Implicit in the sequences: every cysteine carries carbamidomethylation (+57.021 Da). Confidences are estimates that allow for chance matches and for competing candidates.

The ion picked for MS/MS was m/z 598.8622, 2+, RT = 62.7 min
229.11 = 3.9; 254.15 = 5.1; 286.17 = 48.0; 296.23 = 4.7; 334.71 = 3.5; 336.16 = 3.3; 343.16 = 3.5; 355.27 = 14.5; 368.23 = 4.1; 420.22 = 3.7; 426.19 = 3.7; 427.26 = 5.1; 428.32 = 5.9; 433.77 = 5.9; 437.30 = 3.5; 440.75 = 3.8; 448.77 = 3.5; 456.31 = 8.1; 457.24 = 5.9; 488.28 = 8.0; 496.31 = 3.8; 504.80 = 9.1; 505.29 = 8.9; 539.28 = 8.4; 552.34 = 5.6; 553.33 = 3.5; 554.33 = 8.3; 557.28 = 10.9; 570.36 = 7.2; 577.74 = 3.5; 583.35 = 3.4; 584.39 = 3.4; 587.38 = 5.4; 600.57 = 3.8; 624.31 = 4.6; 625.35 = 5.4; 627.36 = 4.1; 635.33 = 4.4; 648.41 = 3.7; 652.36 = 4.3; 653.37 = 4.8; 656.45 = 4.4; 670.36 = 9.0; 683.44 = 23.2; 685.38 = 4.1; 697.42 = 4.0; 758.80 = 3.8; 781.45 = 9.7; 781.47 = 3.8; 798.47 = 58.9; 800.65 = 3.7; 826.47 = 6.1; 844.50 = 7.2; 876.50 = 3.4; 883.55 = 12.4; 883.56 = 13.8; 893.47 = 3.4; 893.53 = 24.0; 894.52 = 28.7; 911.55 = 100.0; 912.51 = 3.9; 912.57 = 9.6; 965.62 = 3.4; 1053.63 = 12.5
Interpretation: IKITNIDIPVA (99%)
Modifications: none
Elemental formula: C55H97N13O16
Monoisotopic mass: 1195.7176 Da
Precursor mass error: -6.5 ppm
Bonds covered: 8 of 10
Order not fixed by the main ion series: I1-I3
Fragment matches: 911.55 [b8], 798.47 [b7], 286.17 [y3], 894.52 [b8-17], 893.53 [b8-18], 683.44 [b6], 355.27 [b3], 883.55 [a8], 781.45 [b7-17], 504.80 [b9^2+], 554.33 [b10^2+], 456.31 [b4], 570.36 [b5], 428.32 [a4], 552.34 [b5-18], 627.36 [y6], 343.16 [int NID], 553.33 [b5-17]

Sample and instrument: Protease for the digest: trypsin.